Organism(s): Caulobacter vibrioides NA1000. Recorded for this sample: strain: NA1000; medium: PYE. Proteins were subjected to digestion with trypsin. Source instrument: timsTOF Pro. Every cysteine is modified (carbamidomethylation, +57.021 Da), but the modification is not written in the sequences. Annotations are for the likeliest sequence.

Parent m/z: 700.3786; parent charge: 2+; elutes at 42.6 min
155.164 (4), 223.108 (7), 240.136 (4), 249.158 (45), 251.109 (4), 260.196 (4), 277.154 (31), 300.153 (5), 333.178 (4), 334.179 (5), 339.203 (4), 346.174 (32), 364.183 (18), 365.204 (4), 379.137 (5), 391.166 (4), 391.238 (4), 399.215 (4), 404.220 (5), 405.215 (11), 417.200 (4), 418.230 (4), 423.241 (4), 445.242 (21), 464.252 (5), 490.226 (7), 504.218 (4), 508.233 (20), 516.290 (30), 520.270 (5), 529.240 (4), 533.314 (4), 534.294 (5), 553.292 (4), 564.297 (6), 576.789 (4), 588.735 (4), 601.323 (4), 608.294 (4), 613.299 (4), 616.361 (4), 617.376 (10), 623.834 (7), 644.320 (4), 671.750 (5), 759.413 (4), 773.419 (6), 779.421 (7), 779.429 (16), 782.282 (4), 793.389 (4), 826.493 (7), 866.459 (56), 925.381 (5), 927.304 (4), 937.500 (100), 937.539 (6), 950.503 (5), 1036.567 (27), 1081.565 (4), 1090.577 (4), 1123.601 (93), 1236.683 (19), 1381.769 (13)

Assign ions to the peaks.
- 249.158: a2
- 277.154: b2
- 333.178: y3
- 346.174: b3-H2O
- 364.183: b3
- 404.220: y4
- 445.242: b4-H2O
- 516.290: b5-H2O
- 534.294: b5
- 553.292: y11-H2O 2+
- 616.361: y6
- 779.429: y7
- 866.459: y8
- 937.500: y9
- 1036.567: y10
- 1123.601: y11
- 1236.683: y12

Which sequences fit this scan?
YISVASYVLAGEK - secure, 99%

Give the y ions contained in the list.
y3, y4, y6, y7, y8, y9, y10, y11 and y12.

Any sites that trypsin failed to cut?
No missed sites.

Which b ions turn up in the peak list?
b2, b3 and b5.

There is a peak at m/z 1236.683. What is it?
At m/z 1236.683 the ion is y12, which denotes the last 12 residues (ISVASYVLAGEK), charge 1+.